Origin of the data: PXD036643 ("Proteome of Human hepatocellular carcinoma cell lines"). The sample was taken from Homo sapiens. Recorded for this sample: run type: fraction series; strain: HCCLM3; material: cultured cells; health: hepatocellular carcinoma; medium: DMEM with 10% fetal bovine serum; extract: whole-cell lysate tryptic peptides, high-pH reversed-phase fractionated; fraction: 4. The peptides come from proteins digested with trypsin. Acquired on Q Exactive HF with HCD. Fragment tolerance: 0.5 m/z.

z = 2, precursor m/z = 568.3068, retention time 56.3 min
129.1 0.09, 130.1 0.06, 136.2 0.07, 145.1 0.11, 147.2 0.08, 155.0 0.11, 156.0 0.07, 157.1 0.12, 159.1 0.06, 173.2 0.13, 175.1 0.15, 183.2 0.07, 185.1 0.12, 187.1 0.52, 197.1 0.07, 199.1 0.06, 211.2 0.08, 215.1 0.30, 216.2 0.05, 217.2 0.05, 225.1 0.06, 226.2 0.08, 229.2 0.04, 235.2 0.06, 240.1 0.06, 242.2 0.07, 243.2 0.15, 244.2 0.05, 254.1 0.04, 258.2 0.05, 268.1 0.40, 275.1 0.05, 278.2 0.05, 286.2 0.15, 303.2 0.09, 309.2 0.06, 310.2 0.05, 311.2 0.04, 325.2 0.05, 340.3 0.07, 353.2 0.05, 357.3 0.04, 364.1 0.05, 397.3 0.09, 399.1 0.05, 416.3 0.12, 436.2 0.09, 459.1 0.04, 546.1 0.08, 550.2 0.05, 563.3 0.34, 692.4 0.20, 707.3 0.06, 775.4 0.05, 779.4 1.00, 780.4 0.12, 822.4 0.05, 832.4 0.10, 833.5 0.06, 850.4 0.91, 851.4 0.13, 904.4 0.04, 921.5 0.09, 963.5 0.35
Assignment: ATLASEFLQR
Estimated confidence: 0.99
PTMs: none
Matched intensity: 56%
Backbone bonds with an ion: 8 of 9
Species: Homo sapiens
Measured neutral mass: 1134.599 Da
Specificity: one end was not made by the enzyme
Residues whose order the peaks leave open: A1-T2
Annotation: a2 145.1 | b2-H2O 155.0 | y1-H2O 157.1 | b2 173.2 | y1 175.1 | a3 258.2 | b3-H2O 268.1 | b3 286.2 | y2 303.2 | b4 357.3 | y3 416.3 | y4 563.3 | y5 692.4 | y6 779.4 | y6 isotope 780.4 | y7-H2O 832.4 | y7 850.4 | y7 isotope 851.4 | y8 963.5